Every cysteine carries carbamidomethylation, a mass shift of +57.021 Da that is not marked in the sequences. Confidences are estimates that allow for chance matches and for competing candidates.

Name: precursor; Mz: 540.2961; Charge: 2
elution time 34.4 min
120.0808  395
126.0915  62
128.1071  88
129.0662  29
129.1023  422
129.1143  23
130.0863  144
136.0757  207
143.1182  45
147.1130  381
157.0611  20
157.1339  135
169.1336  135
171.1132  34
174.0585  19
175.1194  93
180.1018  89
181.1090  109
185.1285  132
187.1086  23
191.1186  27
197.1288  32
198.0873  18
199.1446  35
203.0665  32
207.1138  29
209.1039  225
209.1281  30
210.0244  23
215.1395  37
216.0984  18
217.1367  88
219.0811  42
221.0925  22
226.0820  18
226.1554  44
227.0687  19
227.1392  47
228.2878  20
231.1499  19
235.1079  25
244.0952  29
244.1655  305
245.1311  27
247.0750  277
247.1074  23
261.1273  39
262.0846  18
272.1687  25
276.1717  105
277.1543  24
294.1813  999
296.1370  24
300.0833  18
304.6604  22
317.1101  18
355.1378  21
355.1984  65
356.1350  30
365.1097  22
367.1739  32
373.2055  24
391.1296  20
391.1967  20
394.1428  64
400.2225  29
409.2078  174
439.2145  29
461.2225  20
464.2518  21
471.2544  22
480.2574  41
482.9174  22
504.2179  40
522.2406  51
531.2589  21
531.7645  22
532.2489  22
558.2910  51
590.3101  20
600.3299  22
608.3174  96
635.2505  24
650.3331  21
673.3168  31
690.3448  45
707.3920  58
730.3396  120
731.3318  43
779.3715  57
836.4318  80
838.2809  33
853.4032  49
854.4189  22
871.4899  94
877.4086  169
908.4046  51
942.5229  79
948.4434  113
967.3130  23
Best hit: HASALQVEPK, 99%
Chemical formula: C47H78N14O15 | Monoisotopic mass: 1078.5771 Da | Intensity explained: 32% | Cleavages seen: 9 of 9 | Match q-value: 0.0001 | Precursor neutral mass: 1078.578 Da | Order taken from the database: none
Peak labels:
y1-18	129.1023
y1-17	130.0863
y1	147.1130
a2	181.1090
b2	209.1039
y2-18	226.1554
y2-17	227.1392
y2	244.1655
b3	296.1370
b6^2+	304.6604
y3-18	355.1984
b4	367.1739
y3	373.2055
int. SALQ	400.2225
b5	480.2574
b6-18	590.3101
y5	600.3299
b6	608.3174
b7-17	690.3448
b7	707.3920
b8	836.4318
y8	871.4899
y9	942.5229

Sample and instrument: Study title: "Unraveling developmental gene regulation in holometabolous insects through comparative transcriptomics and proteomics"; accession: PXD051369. Organism(s): Bombyx mori. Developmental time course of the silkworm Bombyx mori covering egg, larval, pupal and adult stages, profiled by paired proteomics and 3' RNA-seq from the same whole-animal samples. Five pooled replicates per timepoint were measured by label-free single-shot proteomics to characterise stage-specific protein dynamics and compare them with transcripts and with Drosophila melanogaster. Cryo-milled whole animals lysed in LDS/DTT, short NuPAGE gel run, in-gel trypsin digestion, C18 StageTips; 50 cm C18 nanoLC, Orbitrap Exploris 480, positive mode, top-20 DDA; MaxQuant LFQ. Sample conditions: material: whole animal; time: egg, freshly laid (white); stage: egg. Proteins were proteolysed with trypsin. The spectra come from Orbitrap Exploris 480, and fragmentation was by HCD.